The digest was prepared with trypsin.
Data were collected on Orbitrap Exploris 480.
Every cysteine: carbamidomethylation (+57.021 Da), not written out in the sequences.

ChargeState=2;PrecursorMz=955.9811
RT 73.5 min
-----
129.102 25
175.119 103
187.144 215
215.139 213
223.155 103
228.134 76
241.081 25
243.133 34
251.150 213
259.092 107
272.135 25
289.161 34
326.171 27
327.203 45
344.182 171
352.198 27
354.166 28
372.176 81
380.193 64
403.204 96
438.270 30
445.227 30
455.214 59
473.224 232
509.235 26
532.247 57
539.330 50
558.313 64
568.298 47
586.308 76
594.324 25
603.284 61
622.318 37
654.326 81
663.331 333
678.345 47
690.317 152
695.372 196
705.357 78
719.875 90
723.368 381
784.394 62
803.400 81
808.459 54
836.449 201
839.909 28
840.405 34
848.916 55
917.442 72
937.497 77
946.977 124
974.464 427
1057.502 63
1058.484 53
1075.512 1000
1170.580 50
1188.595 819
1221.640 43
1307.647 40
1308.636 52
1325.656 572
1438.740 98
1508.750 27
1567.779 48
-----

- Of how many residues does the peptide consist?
  17 residues.

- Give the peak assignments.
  {"y1 +R": 175.119, "y2 +N": 289.161, "y3 +N": 403.204, "y4 +E": 532.247, "y5 +A": 603.284, "y6 +S": 690.317, "y7 +L": 803.400, "y8 +N": 917.442, "y9 +G": 974.464, "y10 +T": 1075.512, "y11 +L": 1188.595, "y12 +H": 1325.656, "y12++": 663.331, "y13 +L": 1438.740, "y13++": 719.875, "y14 +E": 1567.779, "y14++": 784.394, "y15++ +E": 848.916, "b2 +TL": 215.139, "b3 +E": 344.182, "b4 +E": 473.224, "b5 +L": 586.308, "b6 +H": 723.368, "b7 +L": 836.449, "b8 +T": 937.497, "b11 +GNL": 1221.640, "b14 +SAE": 1508.750, "y2-NH3": 272.135, "y10-H2O": 1057.502, "y10-NH3": 1058.484, "y11-H2O": 1170.580, "y12-H2O": 1307.647, "y12-NH3": 1308.636, "y12-H2O++": 654.326, "y15-H2O++": 839.909, "y15-NH3++": 840.405, "b3-H2O": 326.171, "b4-H2O": 455.214, "b5-H2O": 568.298, "b6-H2O": 705.357, "a2": 187.144, "a4": 445.227, "a5": 558.313, "a6": 695.372, "a7": 808.459, "parent-H2O++": 946.977, "internal-LH-CO": 223.155, "internal-NL": 228.134, "internal-EE-H2O": 241.081, "internal-LE": 243.133, "internal-LH": 251.150, "internal-EE": 259.092, "internal-HLT": 352.198, "internal-LEE-H2O": 354.166, "internal-LEE": 372.176, "internal-ELH": 380.193, "internal-EELH": 509.235}

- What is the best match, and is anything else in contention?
  - TLEELHLTGNLSAENNR	0.99